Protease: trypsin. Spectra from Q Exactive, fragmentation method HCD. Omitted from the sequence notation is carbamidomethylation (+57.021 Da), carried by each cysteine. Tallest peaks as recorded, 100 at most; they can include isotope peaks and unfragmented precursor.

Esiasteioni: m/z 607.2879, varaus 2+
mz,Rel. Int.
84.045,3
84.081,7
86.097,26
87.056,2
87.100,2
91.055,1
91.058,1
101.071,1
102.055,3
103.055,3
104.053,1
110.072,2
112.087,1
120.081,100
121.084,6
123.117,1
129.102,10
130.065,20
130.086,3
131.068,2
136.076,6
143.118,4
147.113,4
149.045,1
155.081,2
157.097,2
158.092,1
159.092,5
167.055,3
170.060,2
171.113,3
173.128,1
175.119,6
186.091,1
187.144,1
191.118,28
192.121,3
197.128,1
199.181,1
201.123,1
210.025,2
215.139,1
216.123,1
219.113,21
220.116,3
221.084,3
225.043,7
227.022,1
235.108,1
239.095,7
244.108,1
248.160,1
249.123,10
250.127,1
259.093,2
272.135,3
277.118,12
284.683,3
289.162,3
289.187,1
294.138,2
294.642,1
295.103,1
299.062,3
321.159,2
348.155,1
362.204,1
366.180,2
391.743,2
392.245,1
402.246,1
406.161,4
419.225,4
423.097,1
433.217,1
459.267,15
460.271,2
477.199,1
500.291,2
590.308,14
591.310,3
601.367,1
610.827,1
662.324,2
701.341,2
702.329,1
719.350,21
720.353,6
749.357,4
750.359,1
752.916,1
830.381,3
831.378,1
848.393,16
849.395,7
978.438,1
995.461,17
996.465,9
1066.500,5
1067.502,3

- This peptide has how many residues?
  10 residues long.

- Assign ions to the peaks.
  84.045 = immonium E-H2O, 86.097 = immonium L/I, 87.056 = immonium N, 87.100 = immonium L/I iso1, 102.055 = immonium E, 104.053 = immonium M, 112.087 = immonium R-NH3, 120.081 = immonium F, 121.084 = immonium F iso1, 143.118 = int GL-CO, 158.092 = y1-NH3, 171.113 = int GL, 175.119 = y1, 191.118 = a2, 192.121 = a2 iso1, 219.113 = b2, 220.116 = b2 iso1, 249.123 = int FE-CO, 250.127 = int FE-CO iso1, 259.093 = int EE, 272.135 = y2-NH3, 277.118 = int FE, 289.162 = y2, 348.155 = int AFE, 366.180 = b3, 402.246 = y3, 406.161 = int FEE, 459.267 = y4, 460.271 = y4 iso1, 477.199 = int AFEE, 590.308 = y5, 591.310 = y5 iso1, 701.341 = y6-H2O, 702.329 = y6-NH3, 719.350 = y6, 720.353 = y6 iso1, 830.381 = y7-H2O, 831.378 = y7-H2O iso1, 848.393 = y7, 849.395 = y7 iso1, 978.438 = y8-NH3, 995.461 = y8, 996.465 = y8 iso1, 1066.500 = y9, 1067.502 = y9 iso1

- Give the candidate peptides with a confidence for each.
    FAFEEMGLNR (prob. 99%)